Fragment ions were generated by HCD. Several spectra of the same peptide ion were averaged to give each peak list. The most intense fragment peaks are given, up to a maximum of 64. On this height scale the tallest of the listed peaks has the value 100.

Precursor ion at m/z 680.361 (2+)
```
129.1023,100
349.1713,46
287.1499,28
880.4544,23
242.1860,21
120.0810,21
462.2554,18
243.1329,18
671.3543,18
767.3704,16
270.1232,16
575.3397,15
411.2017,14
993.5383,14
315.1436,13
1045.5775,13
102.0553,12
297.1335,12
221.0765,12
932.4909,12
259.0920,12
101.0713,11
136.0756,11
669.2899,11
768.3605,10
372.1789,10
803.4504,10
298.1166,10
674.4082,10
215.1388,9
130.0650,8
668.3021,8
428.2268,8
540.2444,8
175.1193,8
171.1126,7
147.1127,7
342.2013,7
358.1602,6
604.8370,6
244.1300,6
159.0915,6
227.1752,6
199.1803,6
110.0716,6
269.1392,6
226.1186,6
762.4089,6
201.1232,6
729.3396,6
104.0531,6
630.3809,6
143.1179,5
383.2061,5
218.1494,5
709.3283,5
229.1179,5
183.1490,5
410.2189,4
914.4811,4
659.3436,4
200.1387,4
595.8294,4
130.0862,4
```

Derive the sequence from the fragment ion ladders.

Charge 2+ and m/z 680.361 put the neutral mass of the precursor at 1358.707 Da.

y ladder as read from the C-terminus, with water plus a proton (19.018) as the base:
y2 221.0765: +202.0587 = tentatively A + M, or C + V, or D + S, order unknown
y3 349.1713: +128.0948 = K
y4 462.2554: +113.0841 = L/I
y5 575.3397: +113.0843 = L/I
y6 674.4082: +99.0685 = V
y7 803.4504: +129.0422 = E
y8 932.4909: +129.0405 = E
y9 1045.5775: +113.0866 = L/I
Mass difference, last y ion to MH+: 314.14 = tentatively Q + W, order unknown

b ladder, read from the N-terminal end, beginning with a proton (1.007):
b2 315.1436: +314.1363 = tentatively Q + W, order unknown
b3 428.2268: +113.0832 = L/I

What the steps support is [gap 314.1363]LEEVLLK[gap 202.0587]; they leave the rest open. Any L could be I.

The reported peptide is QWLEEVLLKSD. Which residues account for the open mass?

- QW: calculated 314.138, observed 314.1363
- SD: calculated 202.059, observed 202.0587
Its calculated mass is 1358.708 Da, and the precursor gives 1358.707.

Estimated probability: 99%
Fragment ions: y3 at 349.1713, a2 at 287.1499, b7-18 at 880.4544, int. LK at 242.1860, y4 at 462.2554, int. LE at 243.1329, prec-18^2+ at 671.3543, b6-18 at 767.3704, y5 at 575.3397, b3-17 at 411.2017, b8-18 at 993.5383, b2 at 315.1436, y9 at 1045.5775, immonium E at 102.0553, b2-18 at 297.1335, y2 at 221.0765, y8 at 932.4909, int. EE at 259.0920, a1 at 101.0713, b5-17 at 669.2899, b6-17 at 768.3605, int. LEE at 372.1789, y7 at 803.4504, b2-17 at 298.1166, y6 at 674.4082, int. LE-28 at 215.1388, b5-18 at 668.3021, b3 at 428.2268, b4-17 at 540.2444, int. EVL at 342.2013, int. EEV at 358.1602, b10-18^2+ at 604.8370, immonium W at 159.0915, int. LL at 227.1752, int. LL-28 at 199.1803, int. EV-28 at 201.1232, int. EV at 229.1179, b3-18 at 410.2189, y8-18 at 914.4811